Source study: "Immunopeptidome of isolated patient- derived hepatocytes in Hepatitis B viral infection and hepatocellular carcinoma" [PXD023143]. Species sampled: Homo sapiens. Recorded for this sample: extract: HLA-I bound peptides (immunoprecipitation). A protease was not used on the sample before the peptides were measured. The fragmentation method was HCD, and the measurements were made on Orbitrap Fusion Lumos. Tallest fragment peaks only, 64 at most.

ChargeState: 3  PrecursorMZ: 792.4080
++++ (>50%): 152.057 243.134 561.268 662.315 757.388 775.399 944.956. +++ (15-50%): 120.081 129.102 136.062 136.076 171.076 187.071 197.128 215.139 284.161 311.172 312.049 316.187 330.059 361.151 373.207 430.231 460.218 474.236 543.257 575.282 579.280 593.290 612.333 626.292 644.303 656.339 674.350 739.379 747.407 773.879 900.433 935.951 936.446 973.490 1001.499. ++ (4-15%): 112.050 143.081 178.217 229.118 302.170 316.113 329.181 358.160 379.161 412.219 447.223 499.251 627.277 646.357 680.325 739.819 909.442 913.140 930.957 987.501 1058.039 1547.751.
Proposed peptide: IDEVDKIGRGYQGDPSSALLEL
Assignment confidence: 90%
Calculated mass: 2374.2016 Da | Intensity explained: 22% | Protein match: Lon protease homolog, mitochondrial (LONP1, P36776) | Protein's organism: Homo sapiens | Observed mass: 2374.202 Da | Residues the ladder does not order: I1-D2, V4-D14, P15-S17, E21-L22
Labelled peaks:
imm. Y	136.076
b2	229.118
y2-18	243.134
b3	358.160
b14^2	773.879
b17-18^2	900.433
b17^2	909.442
b18-18^2	935.951
b18-17^2	936.446
b18^2	944.956
b20^2	1058.039